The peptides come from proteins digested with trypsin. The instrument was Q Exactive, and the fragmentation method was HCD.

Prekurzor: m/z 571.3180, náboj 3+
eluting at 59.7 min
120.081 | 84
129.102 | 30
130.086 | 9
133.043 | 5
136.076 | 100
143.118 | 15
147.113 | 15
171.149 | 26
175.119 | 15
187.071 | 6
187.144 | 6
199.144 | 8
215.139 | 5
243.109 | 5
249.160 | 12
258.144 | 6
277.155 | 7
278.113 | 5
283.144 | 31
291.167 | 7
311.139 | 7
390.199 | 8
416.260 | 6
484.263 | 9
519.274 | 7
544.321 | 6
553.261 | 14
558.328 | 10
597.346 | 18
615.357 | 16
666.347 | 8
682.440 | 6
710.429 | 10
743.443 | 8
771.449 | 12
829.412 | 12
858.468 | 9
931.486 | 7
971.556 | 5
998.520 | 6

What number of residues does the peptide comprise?
Residue count: 17.

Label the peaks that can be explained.
y1 (175.119), y4 (416.260), y5 (544.321), y6 (615.357), y8 (771.449), y9 (931.486), b5 (484.263), b6 (597.346), b7 (710.429), b10 (998.520), a7 (682.440), imm(C(cam)) (133.043)

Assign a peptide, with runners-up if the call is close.
* RAAQGLLAC(cam)GVAQGALR (confident, 99%)